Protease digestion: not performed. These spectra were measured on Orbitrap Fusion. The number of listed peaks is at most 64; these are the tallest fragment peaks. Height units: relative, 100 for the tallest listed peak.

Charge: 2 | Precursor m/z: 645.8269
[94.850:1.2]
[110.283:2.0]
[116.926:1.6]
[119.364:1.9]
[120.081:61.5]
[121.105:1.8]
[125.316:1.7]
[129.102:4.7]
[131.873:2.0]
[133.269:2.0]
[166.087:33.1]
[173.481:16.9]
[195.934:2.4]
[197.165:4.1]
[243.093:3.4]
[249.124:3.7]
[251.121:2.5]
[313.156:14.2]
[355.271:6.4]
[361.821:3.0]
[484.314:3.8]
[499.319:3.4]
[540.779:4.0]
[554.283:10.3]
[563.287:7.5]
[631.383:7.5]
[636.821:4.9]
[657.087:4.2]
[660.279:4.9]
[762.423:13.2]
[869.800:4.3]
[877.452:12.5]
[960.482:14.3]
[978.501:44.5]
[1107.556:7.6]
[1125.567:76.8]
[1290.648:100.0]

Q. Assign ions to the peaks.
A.
y1 +F: 166.087
y2 +F: 313.156
b3 +KLI: 355.271
b4 +E: 484.314
b5 +F: 631.383
b6 +M: 762.423
b7 +D: 877.452
b8 +T: 978.501
b9 +F: 1125.567
b9²⁺: 563.287
b8-H2O: 960.482
b9-H2O: 1107.556
b9-H2O²⁺: 554.283
parent-H2O²⁺: 636.821
parent: 1290.648
int. TF: 249.124
F immonium: 120.081

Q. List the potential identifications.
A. KLIEFMDTFF, confident, 99%

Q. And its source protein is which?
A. Very long chain fatty acid elongase 5 (ELOVL5, Q9NYP7), residues 120 to 129.